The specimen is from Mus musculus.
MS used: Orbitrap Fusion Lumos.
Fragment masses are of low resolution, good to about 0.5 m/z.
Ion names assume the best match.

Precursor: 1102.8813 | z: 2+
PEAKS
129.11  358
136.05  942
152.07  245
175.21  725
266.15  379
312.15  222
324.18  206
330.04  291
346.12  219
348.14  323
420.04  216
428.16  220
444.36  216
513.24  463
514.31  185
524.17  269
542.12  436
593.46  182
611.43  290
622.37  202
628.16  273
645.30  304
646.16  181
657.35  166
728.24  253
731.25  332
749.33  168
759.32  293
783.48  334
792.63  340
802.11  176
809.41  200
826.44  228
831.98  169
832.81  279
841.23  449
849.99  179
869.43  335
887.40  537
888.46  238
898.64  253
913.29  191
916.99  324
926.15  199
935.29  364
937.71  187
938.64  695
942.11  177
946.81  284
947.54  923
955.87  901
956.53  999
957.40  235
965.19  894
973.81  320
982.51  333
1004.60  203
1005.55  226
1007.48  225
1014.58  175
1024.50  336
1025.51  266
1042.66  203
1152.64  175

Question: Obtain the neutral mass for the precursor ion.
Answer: A neutral mass of 2203.748 Da follows from (m/z − 1.00728) × 2.

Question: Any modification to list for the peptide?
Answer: Yes. On the peptide: phosphorylation on S8, phosphorylation on S10 and phosphorylation on S13.

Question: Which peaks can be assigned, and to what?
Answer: y1+ 175.21, b3+ 346.12, y3+ 444.36, y4-H3PO4+ 513.24, y4-H3PO4+ M+1 514.31, y4+ 611.43, b5+ 622.37, b6+ 759.32, y11++ 792.63, b7-H2O+ 869.43, b7+ 887.40, b7+ M+1 888.46, b8-H3PO4+ 956.53, b8-H3PO4+ M+1 957.40

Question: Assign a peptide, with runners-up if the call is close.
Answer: DDDEFHKS(ph)ES(ph)EDS(ph)IRR, very high, 99%

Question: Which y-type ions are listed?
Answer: y1, y3, y4 and y11.

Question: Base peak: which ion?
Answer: Ion: b8-H3PO4+. m/z: 956.53. Corresponds to the first 8 residues (DDDEFHKS), charge 1+ after loss of phosphoric acid.

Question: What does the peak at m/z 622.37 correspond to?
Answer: m/z 622.37 is assigned as b5+, that is, the first 5 residues (DDDEF), charge 1+.